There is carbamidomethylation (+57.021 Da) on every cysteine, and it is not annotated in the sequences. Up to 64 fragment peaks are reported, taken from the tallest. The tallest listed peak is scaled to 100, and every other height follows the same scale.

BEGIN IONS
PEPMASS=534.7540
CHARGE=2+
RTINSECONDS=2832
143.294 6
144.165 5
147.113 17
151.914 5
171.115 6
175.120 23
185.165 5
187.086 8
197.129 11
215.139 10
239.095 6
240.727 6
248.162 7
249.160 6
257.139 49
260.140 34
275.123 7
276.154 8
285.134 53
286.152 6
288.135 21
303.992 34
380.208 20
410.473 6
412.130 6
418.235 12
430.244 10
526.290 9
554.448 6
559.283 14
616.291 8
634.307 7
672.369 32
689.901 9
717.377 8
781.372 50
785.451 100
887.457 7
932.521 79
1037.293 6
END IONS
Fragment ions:
  147.113 y1
  260.140 a2
  276.154 y2
  288.135 b2
  616.291 y5-H2O
  634.307 y5
  781.372 y6
Putative peptide: TWFETQEK (highly likely)
Modifications: none; Chemical formula: C49H69N11O16; Matched intensity: 20%; Measured neutral mass: 1067.493 Da; Order taken from the database: T1-W2, E4-Q6
Likely co-fragmented peptide: HFLIETGPR (2+), giving y1 175.120, b2 285.134, y4 430.244, y5 559.283, y6 672.369, y7 785.451, y8 932.521

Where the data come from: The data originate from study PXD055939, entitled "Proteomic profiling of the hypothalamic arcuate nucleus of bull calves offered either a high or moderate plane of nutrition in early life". Origin (species): Bos taurus. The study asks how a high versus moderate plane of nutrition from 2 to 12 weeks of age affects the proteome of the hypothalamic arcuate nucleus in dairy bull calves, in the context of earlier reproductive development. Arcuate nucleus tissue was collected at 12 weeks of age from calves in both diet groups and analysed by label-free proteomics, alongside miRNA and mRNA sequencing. Sample conditions: material: hypothalamic arcuate nucleus. Enzyme used for proteolysis: trypsin. Mass spectrometer: Q Exactive HF. Fragmentation method: HCD.